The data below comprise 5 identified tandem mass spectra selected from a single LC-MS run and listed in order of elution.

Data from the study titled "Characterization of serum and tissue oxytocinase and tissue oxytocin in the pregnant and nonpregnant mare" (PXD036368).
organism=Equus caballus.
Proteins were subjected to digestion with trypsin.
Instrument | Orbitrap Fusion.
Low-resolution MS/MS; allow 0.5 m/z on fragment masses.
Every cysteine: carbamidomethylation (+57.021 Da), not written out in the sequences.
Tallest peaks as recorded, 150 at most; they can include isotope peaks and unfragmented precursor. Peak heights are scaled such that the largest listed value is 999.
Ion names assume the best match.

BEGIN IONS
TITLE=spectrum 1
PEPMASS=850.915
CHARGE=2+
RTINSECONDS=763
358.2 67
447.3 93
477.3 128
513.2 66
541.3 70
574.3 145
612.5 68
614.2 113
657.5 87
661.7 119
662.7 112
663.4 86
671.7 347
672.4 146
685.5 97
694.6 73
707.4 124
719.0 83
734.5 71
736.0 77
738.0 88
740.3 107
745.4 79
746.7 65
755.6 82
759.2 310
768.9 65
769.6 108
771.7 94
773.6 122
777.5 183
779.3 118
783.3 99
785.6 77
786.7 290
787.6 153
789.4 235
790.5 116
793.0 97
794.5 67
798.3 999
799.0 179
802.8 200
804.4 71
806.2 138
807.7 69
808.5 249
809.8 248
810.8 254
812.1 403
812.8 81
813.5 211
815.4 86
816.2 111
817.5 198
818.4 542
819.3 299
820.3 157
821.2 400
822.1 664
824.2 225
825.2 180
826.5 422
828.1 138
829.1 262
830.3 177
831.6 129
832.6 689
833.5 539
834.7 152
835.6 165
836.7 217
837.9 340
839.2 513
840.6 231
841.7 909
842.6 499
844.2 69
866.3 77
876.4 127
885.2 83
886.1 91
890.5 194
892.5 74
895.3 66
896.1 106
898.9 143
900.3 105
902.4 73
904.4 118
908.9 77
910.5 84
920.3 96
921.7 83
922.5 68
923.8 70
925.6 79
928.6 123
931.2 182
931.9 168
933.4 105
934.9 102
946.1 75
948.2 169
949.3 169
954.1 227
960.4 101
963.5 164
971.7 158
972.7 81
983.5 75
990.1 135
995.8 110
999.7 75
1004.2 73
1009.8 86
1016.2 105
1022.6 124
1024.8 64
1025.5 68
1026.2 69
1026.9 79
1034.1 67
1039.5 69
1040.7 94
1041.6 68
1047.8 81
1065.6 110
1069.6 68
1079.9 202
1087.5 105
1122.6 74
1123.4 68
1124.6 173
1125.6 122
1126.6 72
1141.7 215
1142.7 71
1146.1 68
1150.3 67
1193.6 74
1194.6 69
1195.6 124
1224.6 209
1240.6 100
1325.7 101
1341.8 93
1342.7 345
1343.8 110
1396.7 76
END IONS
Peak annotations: 477.3 (y5), 614.2 (y6 +H), 813.5 (y8 +KA), 928.6 (y9 +D), 1141.7 (y11 +NV), 1240.6 (y12 +V), 759.2 (y14(2+) +FE), 1087.5 (b10), 1224.6 (b11 +H), 1396.7 (b13 +GD), 1069.6 (b10-H2O), 745.4 (a7), 685.5 (y7 or y13(2+)), 841.7 (precursor-H2O(2+)), 1142.7 (y11 iso1)
ID: SPFEVNVDKAHGDASK - very strong, 99%
Intensity explained: 12%

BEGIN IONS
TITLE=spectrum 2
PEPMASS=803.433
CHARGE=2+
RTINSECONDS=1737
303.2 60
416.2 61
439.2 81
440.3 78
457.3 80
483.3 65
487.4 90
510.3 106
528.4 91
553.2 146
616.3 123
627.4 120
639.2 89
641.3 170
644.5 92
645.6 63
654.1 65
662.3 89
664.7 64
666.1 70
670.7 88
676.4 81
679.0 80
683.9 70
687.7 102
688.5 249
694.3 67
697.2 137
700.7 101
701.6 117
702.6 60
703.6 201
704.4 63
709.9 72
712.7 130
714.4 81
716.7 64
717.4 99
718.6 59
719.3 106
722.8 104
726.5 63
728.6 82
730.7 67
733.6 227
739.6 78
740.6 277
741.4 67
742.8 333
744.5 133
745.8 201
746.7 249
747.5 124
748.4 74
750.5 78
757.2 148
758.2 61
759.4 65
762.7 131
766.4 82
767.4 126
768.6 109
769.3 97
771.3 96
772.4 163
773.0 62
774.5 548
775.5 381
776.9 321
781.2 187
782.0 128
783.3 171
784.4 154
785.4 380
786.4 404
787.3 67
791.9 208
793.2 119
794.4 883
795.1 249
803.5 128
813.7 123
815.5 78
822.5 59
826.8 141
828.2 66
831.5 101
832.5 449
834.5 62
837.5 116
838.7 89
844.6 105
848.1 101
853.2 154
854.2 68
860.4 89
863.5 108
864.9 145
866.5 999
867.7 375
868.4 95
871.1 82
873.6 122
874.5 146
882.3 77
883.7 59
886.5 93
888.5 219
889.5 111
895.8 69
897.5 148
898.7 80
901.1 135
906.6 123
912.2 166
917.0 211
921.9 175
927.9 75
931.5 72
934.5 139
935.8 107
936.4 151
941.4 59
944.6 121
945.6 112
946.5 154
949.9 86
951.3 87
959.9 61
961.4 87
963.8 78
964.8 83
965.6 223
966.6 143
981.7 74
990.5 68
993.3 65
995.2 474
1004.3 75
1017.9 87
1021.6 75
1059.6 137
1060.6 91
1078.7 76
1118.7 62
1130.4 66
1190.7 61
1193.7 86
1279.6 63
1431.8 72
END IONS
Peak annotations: 303.2 (y2 +QR), 553.2 (y4 +IH), 769.3 (y6 +TD), 866.5 (y7 +P), 965.6 (y8 +V), 1078.7 (y9 +I), 1193.7 (y10 +D), 654.1 (y11(2+) +L), 703.6 (y12(2+) +V), 528.4 (b5), 641.3 (b6 +I), 740.6 (b7 +V), 837.5 (b8 +P), 1431.8 (b13), 510.3 (b5-H2O), 794.4 (precursor-H2O(2+)), 741.4 (b7 iso1), 867.7 (y7 iso1), 966.6 (y8 iso1)
ID: EAVLDIVPTDIHQR - very strong, 98%
Intensity explained: 21%

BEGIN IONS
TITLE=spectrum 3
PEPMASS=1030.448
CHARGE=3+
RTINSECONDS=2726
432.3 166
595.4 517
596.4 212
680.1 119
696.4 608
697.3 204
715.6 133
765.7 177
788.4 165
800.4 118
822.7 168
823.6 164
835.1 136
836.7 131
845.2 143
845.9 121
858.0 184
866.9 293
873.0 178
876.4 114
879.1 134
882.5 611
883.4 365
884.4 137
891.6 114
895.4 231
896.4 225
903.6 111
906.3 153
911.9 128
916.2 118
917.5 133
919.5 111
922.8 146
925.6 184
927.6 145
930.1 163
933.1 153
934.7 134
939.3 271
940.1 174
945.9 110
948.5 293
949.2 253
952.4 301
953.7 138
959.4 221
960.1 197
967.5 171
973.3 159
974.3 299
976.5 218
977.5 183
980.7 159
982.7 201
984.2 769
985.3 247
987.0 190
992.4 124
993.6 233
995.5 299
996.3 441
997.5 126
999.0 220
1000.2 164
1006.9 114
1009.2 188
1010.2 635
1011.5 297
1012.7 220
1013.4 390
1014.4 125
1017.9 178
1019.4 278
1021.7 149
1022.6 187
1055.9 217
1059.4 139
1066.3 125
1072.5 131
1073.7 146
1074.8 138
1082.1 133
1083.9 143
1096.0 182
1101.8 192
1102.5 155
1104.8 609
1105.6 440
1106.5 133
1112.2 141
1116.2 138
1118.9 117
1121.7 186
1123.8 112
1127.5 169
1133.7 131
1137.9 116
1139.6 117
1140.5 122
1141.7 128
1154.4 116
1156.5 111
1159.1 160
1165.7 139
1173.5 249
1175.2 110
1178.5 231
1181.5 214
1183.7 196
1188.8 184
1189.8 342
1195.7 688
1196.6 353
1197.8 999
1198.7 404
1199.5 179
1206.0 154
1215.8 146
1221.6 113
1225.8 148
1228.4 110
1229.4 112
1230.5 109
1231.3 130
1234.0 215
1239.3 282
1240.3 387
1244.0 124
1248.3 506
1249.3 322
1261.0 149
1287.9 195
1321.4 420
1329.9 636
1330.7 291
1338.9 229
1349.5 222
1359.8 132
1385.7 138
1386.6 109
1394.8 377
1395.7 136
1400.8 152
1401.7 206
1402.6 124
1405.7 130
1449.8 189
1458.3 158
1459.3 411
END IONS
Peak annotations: 432.3 (y3 +EQR), 595.4 (y4 +Y), 696.4 (y5 +T), 882.5 (y6 +W), 1195.7 (y9 +GQQ), 952.4 (y15(2+)), 1287.9 (y20(2+)), 1072.5 (b8), 1400.8 (b11 +NDV), 976.5 (b16(2+)), 1104.8 (b18(2+) +QQ), 1197.8 (b19(2+) +W), 1248.3 (b20(2+) +T), 1329.9 (b21(2+) +Y), 1458.3 (b23(2+) +EQ), 596.4 (y4 iso1), 697.3 (y5 iso1), 883.4 (y6 iso1), 1196.6 (y9 iso1)
ID: VDWDDRWVNDVEDSYGQQWTYEQR - very strong, 99%
Intensity explained: 23%

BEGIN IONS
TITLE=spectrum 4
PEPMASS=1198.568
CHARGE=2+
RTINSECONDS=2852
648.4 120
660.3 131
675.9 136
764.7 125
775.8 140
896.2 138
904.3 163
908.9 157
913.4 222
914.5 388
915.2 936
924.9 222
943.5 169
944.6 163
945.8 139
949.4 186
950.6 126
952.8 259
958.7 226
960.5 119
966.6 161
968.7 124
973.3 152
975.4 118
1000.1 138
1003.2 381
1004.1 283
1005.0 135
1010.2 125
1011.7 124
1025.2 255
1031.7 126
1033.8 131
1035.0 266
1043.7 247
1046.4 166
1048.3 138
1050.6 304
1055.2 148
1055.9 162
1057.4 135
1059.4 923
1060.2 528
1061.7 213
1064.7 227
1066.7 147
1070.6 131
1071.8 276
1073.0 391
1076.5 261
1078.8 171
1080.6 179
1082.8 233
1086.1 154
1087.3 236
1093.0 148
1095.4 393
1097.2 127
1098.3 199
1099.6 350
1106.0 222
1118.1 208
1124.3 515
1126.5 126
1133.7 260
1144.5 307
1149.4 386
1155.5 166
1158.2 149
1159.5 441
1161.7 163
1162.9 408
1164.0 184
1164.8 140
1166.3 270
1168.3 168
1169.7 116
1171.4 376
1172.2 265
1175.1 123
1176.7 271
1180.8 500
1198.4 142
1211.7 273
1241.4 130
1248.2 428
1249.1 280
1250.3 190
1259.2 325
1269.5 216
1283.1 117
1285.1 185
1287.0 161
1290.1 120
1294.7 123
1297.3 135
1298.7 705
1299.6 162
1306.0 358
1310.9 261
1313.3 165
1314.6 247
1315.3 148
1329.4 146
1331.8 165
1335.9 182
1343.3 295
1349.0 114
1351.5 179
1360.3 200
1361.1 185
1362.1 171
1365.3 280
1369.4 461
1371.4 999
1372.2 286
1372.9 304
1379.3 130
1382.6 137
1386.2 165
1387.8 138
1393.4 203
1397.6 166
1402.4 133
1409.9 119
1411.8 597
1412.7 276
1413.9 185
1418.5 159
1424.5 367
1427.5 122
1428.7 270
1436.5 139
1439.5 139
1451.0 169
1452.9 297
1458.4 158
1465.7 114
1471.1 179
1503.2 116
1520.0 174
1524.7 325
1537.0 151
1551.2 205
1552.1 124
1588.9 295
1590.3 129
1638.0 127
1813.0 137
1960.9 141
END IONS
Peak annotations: 648.4 (y5), 949.4 (y8 +ADD), 1050.6 (y9 +T), 1298.7 (y11 +TM(ox)), 1411.8 (y12 +L), 1524.7 (y13 +I), 1638.0 (y14 +L), 1960.9 (b18), 968.7 (b9-NH3), 1080.6 (b10-H2O), 950.6 (y8 iso1), 1299.6 (y11 iso1), 1412.7 (y12 iso1)
ID: ELTNDGELILTM(ox)TADDIVCTR - strong, 90%
Intensity explained: 10%

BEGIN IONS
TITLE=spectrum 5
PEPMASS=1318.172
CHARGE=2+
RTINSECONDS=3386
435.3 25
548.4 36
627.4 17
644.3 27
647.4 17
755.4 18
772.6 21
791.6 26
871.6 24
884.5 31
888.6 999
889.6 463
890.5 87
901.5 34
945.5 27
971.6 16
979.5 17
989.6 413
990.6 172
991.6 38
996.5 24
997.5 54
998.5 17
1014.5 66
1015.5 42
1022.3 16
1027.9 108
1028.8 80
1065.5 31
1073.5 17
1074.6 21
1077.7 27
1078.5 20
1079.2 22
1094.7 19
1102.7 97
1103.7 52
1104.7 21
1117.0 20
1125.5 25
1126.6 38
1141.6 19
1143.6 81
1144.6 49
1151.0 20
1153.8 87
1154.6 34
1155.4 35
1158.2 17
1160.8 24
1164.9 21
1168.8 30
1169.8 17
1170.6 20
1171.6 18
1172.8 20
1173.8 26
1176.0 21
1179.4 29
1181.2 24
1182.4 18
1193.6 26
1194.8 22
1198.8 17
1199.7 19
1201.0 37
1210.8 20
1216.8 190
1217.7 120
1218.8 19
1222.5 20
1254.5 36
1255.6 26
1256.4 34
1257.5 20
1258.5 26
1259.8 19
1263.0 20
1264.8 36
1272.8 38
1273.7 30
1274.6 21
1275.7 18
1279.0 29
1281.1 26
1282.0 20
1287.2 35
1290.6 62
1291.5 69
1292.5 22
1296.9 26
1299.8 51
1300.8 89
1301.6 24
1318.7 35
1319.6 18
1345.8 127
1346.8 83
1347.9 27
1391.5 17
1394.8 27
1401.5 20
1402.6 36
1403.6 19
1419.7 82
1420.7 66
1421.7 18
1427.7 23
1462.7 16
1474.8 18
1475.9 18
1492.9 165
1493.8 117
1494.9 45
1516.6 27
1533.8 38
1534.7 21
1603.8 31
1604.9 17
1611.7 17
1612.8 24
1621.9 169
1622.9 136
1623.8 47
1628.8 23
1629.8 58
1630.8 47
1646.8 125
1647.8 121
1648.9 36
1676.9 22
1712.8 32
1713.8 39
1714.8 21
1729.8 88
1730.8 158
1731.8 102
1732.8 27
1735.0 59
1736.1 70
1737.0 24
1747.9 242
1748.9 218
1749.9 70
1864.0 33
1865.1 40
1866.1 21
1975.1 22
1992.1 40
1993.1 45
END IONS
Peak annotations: 435.3 (y3 +IFR), 548.4 (y4 +I), 647.4 (y5 +V), 791.6 (y7 +GS), 888.6 (y8 +P), 989.6 (y9 +T), 1102.7 (y10 +L), 1216.8 (y11 +N), 1345.8 (y12 +E), 1492.9 (y13 +F), 1621.9 (y14 +E), 1735.0 (y15 +I), 1864.0 (y16 +E), 1992.1 (y17 +Q), 644.3 (b6), 772.6 (b7 +Q), 901.5 (b8 +E), 1014.5 (b9 +I), 1143.6 (b10 +E), 1290.6 (b11 +F), 1419.7 (b12 +E), 1533.8 (b13 +N), 1646.8 (b14 +L), 1747.9 (b15 +T), 871.6 (y8-NH3), 1603.8 (y14-H2O), 1975.1 (y17-NH3), 627.4 (b6-NH3), 884.5 (b8-NH3), 997.5 (b9-NH3), 1125.5 (b10-H2O), 1126.6 (b10-NH3), 1402.6 (b12-NH3), 1516.6 (b13-NH3), 1628.8 (b14-H2O), 1629.8 (b14-NH3), 1729.8 (b15-H2O), 1730.8 (b15-NH3), 889.6 (y8 iso1), 990.6 (y9 iso1), 998.5 (b9-NH3 iso1), 1015.5 (b9 iso1), 1103.7 (y10 iso1), 1144.6 (b10 iso1), 1217.7 (y11 iso1), 1346.8 (y12 iso1), 1403.6 (b12-NH3 iso1), 1420.7 (b12 iso1), 1493.8 (y13 iso1), 1534.7 (b13 iso1), 1622.9 (y14 iso1), 1630.8 (b14-NH3 iso1), 1647.8 (b14 iso1), 1731.8 (b15-NH3 iso1), 1736.1 (y15 iso1), 1748.9 (b15 iso1), 1865.1 (y16 iso1), 1993.1 (y17 iso1)
ID: GPNEFVQEIEFENLTPGSVIIFR - very strong, 99%
Intensity explained: 68%